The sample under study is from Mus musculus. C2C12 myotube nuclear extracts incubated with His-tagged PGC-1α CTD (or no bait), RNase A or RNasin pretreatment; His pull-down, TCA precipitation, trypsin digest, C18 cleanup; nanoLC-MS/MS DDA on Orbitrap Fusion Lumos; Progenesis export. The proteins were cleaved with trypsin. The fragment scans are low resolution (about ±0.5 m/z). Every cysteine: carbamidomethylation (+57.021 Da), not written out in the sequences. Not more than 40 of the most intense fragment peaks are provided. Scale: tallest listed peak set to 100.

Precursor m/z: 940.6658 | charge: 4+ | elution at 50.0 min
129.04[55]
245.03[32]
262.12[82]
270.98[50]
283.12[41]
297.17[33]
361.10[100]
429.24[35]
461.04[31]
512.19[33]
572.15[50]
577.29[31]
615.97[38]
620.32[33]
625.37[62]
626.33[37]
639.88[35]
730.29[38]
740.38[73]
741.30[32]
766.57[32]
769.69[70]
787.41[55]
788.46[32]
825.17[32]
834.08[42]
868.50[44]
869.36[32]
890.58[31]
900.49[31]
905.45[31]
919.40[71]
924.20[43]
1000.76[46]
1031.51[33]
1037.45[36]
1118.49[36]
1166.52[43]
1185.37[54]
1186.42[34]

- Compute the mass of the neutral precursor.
  3758.634 Da, calculated as (m/z − 1.00728) × 4.

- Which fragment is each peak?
  y(5) at 625.37 | y(6) at 740.38 | y(7) at 868.50 | y(8) at 1031.51 | y(9) at 1118.49 | y(15)^2+ at 890.58 | y(17)^2+ at 1000.76 | y(21)^2+ at 1185.37 | b(3) at 361.10 | b(5) at 620.32 | b(2) or y(2) at 262.12 | y(6) M+1 at 741.30 | y(7) M+1 at 869.36

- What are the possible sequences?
  M[Oxidation]NVCVSKQPAIM[Oxidation]PGQSYGLEDGSCSYKDFSESR
Confidence: 99%